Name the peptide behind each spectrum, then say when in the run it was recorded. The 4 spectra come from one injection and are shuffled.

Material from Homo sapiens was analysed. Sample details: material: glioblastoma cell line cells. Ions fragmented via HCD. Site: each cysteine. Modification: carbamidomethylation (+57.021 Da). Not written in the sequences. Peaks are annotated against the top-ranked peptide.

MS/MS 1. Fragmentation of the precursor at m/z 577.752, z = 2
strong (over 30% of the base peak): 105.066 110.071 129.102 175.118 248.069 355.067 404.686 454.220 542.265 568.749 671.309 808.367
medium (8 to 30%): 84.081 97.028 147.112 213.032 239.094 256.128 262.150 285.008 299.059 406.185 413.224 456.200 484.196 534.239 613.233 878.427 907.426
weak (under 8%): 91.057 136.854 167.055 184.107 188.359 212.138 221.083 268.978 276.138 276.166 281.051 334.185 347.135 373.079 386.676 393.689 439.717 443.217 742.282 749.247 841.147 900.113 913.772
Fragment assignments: y1 +R 175.118, y2 +T 276.166, y3 +H 413.224, y4 +E 542.265, y5 +E 671.309, y6 +H 808.367, y6++ 404.686, y7 +V 907.426, y7++ 454.220, y8++ +C 534.239, b2 +SC 248.069, b3 +V 347.135, b4 +H 484.196, b5 +E 613.233, b6 +E 742.282, a4 456.200, precursor-H2O++ 568.749, immonium H 110.071
Proposed peptides:
#1 SCVHEEHTR, 99%
RT: 44.3 min

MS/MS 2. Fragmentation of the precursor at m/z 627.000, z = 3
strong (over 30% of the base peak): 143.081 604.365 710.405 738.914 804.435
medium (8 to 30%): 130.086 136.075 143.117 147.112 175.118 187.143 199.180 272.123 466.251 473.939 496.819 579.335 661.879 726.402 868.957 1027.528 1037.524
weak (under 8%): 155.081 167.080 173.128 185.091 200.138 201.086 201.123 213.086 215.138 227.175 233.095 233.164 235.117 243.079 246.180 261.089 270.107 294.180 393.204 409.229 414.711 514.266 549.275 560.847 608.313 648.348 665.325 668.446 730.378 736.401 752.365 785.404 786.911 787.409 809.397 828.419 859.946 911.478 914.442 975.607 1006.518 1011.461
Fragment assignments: y1 +R 175.118, y6 668.446, y9++ +PAR 496.819, y10++ +Q 560.847, y11++ +S 604.365, y12++ +D 661.879, y13++ +P 710.405, y14++ +G 738.914, y15++ +M 804.435, y16++ +E 868.957, b2 +AA 143.081, b3 +E 272.123, y9-NH3 975.607, y16-H2O++ 859.946, GP internal 155.081, PD-CO internal 185.091, LL-CO internal 199.180, AE internal 201.086, PD internal 213.086, LL internal 227.175, EM-CO internal 233.095, EM-H2O internal 243.079, EM internal 261.089, GPD internal 270.107
Proposed peptides:
#1 AAEMGPDSQPARPGLLLR, 99%
RT: 128.1 min

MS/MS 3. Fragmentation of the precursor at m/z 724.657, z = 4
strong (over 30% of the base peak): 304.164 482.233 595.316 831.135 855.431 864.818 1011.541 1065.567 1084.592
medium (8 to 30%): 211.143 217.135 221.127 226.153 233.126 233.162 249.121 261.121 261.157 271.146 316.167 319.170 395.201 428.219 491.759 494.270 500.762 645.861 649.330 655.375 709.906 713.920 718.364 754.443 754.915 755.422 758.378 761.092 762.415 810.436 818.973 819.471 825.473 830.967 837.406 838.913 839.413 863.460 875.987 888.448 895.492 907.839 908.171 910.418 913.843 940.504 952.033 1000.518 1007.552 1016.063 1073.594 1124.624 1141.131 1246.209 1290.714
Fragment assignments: y3 +GSR 319.170, y4 +Y 482.233, y5 +I 595.316, y6 +Y 758.378, y7 +P 855.431, y7++ 428.219, y9 +PI 1065.567, y11 +PK 1290.714, y11++ 645.861, y12++ +K 709.906, y14++ +LE 830.967, y15++ +E 895.492, y16++ +I 952.033, y17++ +Q 1016.063, y18++ +H 1084.592, y19++ +L 1141.131, y19+++ 761.092, y21++ +PL 1246.209, y21+++ 831.135, y22+++ +T 864.818, y23+++ +F 913.843, b2 +(carb)-IF 304.164, b23+++ 907.839, y17-NH3++ 1007.552, PL internal 211.143, FT-CO internal 221.127, KP internal 226.153, PY-CO internal 233.126, FT internal 249.121, PY internal 261.121, b23+++ iso1 908.171
Proposed peptides:
#1 (carb)-IFTPLLHQIELEKPKPIPYIYGSR, 99%
RT: 228.7 min

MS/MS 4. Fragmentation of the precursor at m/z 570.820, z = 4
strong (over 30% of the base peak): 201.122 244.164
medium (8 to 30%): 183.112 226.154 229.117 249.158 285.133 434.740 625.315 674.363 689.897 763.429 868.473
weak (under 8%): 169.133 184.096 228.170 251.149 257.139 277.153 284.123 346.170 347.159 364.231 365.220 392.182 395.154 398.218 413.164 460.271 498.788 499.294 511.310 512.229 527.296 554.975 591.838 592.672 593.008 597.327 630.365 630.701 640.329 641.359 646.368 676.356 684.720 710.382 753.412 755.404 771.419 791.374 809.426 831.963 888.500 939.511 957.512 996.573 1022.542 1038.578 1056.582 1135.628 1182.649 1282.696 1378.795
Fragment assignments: y2 +PK 244.164, y7 771.419, y8 +P 868.473, y8++ 434.740, y9 +K 996.573, y9++ 498.788, y11++ +SV 591.838, y13 +PV 1378.795, y13++ 689.897, y13+++ 460.271, y14++ +F 763.429, y15++ +H 831.963, y15+++ 554.975, y16++ +I 888.500, y16+++ 592.672, y17+++ +L 630.365, y18+++ +Y 684.720, b2 +DL 229.117, b3 +Y 392.182, b6 +LIH 755.404, y2-H2O 226.154, y7-H2O 753.412, a2 201.122, VK internal 228.170, LY-CO internal 249.158, IH internal 251.149, HF-CO internal 257.139, LY internal 277.153, PGE internal 284.123, HF internal 285.133, LIH internal 364.231, IHF internal 398.218, PGEE internal 413.164, PGEEV internal 512.229, YLIH internal 527.296, PGEEVI internal 625.315, y16+++ iso1 593.008, y17+++ iso1 630.701
Proposed peptides:
#1 DLYLIHFPVSVKPGEEVIPK, 99%
RT: 194.7 min